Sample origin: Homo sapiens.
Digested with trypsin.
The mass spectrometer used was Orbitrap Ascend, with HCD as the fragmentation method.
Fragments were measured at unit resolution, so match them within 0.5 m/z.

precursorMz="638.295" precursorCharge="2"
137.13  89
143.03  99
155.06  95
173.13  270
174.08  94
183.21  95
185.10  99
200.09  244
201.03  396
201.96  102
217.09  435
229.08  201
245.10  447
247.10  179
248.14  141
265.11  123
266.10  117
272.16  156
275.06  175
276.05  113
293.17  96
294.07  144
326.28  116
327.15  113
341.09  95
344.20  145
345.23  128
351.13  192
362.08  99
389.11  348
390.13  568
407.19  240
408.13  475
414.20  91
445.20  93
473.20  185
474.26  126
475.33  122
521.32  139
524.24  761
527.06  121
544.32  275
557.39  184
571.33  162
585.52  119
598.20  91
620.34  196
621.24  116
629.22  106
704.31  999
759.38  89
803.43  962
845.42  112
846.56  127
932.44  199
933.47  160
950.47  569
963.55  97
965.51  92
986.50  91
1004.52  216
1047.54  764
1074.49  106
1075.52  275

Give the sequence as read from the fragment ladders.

The neutral mass calculated from the precursor m/z 638.295 and charge 2+ is 1274.575 Da.

For the y series, read from the C-terminus and start from water plus a proton (19.018):
y ion 185.10: +166.08 = a gap that this step does not resolve
y ion 345.23: +160.13 = C(+57.02)
y ion 544.32: +199.09 = possibly A + K/Q (order not shown)
y ion 704.31: +159.99 = C(+57.02)
y ion 803.43: +99.12 = V
y ion 950.47: +147.04 = F
y ion 1047.54: +97.07 = P
Step from the last y ion to MH+: 228.04 = possibly D + L/I, or E + V, or M + P, or N + N (order not shown)

Here is the b series, read from the N-terminus and starting from a proton (1.007):
b2 229.08: +228.07 = possibly D + L/I, or E + V, or M + P, or N + N (order not shown)
b3 326.28: +97.20 = P

Together the steps give [228.07]PFVC(cam)[199.09]C(cam)[166.08], with each open stretch written as its mass.

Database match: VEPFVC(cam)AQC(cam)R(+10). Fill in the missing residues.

The gap of 228.07 is VE, calculated 228.111.
The gap of 199.09 is AQ, calculated 199.096.
The gap of 166.08 is R(+10), calculated 166.109.
Whole peptide: calculated 1274.578 Da, measured 1274.575.

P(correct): 0.99
Matched peaks: {"y5": 704.31, "y6": 803.43, "y8": 1047.54, "y8++": 524.24, "y7": 950.47, "a2": 201.03, "y4": 544.32, "b2": 229.08, "y3 or b4": 473.20, "y2": 345.23, "b3": 326.28, "precursor-H2O++": 629.22, "b9-NH3": 1074.49, "y1": 185.10, "a4": 445.20}